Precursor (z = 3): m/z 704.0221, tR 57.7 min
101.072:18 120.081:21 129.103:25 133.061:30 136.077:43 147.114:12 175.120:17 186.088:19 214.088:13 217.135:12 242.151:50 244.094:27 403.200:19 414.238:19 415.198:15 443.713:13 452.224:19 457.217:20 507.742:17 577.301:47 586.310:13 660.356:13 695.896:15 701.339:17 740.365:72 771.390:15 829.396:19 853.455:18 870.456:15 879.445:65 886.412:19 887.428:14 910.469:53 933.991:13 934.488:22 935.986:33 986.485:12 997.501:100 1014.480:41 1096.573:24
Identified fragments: y9 997.501 | y6 740.365 | y8 910.469 | y5 577.301 | immonium Y 136.077 | b9 1014.480 | b2 244.094 | y1-H2O 129.103 | y10 1096.573 | y17++ 13C 934.488 | immonium F 120.081 | b4 457.217 | b7 829.396 | y4 414.238 | int. QG 186.088 | b8 886.412 | y7 853.455 | immonium Q 101.072 | b9++ 507.742 | b6 701.339 | b7++ 415.198 | b8++ 443.713 | y17++ 933.991 | y1 147.114 | a9 986.485
Proposed peptides: {"DQGRPFQGQVSGLYYN(-nh3)GLK": "70%"}
Neutral mass: 2109.044 Da

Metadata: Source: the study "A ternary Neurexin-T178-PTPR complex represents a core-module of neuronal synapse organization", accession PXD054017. Organisms in this study: Mus musculus and Rattus norvegicus. Digest: trypsin. Precursors were fragmented using HCD.